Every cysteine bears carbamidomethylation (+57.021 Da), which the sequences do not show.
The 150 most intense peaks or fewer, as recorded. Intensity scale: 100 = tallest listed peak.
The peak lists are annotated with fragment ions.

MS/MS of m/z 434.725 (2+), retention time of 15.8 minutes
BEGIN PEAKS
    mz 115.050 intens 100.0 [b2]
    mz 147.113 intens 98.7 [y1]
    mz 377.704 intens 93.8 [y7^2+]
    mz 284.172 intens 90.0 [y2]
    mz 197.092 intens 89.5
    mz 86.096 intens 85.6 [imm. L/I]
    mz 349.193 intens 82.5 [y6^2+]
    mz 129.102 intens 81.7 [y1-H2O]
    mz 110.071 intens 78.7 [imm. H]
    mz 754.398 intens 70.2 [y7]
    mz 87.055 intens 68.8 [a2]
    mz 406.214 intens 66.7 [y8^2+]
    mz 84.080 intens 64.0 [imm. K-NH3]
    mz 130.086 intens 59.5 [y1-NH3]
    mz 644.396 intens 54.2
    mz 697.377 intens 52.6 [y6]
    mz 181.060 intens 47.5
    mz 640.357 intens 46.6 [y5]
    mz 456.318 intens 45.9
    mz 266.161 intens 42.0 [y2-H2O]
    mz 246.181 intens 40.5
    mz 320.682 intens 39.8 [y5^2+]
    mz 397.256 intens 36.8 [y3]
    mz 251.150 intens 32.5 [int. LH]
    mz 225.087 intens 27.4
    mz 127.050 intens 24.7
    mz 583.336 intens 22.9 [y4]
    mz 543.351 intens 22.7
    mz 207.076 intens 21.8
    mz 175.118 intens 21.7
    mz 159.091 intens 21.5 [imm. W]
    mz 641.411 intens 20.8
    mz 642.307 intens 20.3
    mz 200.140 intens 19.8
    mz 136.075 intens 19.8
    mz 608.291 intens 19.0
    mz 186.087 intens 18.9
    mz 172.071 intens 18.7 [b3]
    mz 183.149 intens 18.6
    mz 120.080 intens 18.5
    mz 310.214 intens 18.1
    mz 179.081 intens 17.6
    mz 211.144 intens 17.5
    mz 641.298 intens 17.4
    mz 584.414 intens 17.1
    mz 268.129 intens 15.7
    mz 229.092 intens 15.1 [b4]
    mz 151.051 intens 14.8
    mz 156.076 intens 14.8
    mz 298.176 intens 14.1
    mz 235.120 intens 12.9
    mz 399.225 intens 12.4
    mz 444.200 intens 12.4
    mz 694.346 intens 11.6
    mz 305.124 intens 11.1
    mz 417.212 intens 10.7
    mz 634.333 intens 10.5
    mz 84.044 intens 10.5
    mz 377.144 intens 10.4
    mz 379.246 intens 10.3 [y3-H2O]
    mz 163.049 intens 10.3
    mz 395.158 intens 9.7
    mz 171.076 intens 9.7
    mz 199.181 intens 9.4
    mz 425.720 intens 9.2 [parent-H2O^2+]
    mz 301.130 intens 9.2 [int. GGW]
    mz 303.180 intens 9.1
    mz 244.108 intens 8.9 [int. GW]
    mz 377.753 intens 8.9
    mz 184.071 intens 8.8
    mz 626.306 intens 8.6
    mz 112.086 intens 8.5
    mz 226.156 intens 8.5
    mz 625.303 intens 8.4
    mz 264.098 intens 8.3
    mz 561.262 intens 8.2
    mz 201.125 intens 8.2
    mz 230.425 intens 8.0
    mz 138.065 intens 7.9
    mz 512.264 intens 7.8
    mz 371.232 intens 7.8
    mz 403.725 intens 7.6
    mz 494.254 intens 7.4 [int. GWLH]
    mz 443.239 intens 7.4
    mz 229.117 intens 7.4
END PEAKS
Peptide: GGGGGWLHK
Chance of being right: 0.99
Mods: none
Elemental formula: C39H57N13O10
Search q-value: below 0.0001
Taxon: Toxoplasma gondii
Residues the ladder does not order: none

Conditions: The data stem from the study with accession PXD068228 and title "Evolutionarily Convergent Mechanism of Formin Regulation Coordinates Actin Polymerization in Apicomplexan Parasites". Sample origin: Toxoplasma gondii ME49. Conditions of this sample: strain: ME49; extract: in-gel tryptic digest. The enzyme used for digestion was trypsin. Acquisition instrument: Orbitrap Eclipse.